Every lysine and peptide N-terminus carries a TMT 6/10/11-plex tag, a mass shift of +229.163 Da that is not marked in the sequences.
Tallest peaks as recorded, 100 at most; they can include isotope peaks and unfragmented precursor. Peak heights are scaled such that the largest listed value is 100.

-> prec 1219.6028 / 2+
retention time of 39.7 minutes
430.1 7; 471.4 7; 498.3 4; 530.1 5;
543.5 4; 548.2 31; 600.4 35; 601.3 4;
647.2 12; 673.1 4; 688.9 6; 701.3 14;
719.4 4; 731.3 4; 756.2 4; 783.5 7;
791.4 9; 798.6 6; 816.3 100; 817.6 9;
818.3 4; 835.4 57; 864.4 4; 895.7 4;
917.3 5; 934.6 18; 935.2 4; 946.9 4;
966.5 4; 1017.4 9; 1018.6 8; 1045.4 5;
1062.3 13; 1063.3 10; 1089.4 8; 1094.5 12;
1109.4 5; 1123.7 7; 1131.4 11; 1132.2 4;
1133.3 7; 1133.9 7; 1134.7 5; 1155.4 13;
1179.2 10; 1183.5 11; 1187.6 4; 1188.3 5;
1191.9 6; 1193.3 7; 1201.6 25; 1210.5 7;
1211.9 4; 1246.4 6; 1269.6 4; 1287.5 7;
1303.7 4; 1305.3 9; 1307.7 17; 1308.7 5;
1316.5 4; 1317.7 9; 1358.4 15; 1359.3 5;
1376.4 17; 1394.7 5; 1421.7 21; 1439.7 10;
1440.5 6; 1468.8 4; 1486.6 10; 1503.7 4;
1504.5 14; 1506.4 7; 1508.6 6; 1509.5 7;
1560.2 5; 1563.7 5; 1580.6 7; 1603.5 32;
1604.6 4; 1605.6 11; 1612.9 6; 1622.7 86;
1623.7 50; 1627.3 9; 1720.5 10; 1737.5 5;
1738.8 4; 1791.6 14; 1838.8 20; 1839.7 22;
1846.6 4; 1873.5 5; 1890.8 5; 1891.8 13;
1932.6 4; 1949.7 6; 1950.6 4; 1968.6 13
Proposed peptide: GALETDNSNSSAQVSTVGQTSR
Posterior probability: 99%
Modifications: only the fixed ones
Precursor mass error: +1.1 ppm
Backbone bonds with an ion: 12 of 21
Protein match: Trinucleotide repeat-containing gene 6B protein (TNRC6B, Q9UPQ9)
Position in protein: 323-344
Taxon: Homo sapiens
Precursor neutral mass: 2437.191 Da
Residues the ladder does not order: G1-E4, S15-T16, G18-R22
Labelled peaks: 530.1 y5-H2O, 548.2 y5, 600.4 b4, 601.3 b4 M+1, 647.2 y6, 701.3 b5, 731.3 y7-NH3, 816.3 b6, 818.3 y8-NH3, 835.4 y8, 934.6 y9, 1017.4 b8, 1045.4 y10-NH3, 1062.3 y10, 1063.3 y10 M+1, 1131.4 b9, 1132.2 b9 M+1, 1201.6 b10-NH3, 1210.5 precursor-H2O²⁺, 1287.5 b11-H2O, 1305.3 b11, 1307.7 y13, 1308.7 y13 M+1, 1358.4 b12-H2O, 1359.3 b12-H2O M+1, 1376.4 b12, 1421.7 y14, 1486.6 b13-H2O, 1504.5 b13, 1508.6 y15, 1509.5 y15 M+1, 1603.5 b14, 1605.6 y16-NH3, 1622.7 y16, 1623.7 y16 M+1, 1720.5 y17-NH3, 1791.6 b16, 1838.8 y18, 1839.7 y18 M+1, 1890.8 b17, 1949.7 y19-H2O, 1950.6 y19-H2O M+1

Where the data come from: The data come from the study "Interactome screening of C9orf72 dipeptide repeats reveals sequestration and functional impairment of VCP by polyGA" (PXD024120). The biological material was derived from Homo sapiens. The sample: strain: HEK293T; material: cells; extract: streptavidin pull-down of biotinylated proteins; mixed conditions: BioID2 alone, BioID2-polyGP, -polyGA, -polyPA, -polyGR, -polyPR, pools. enzyme=trypsin. Mass spectrometer: Orbitrap Fusion Lumos. Fragmentation method: CID. Expect fragment mass errors of up to 0.5 m/z.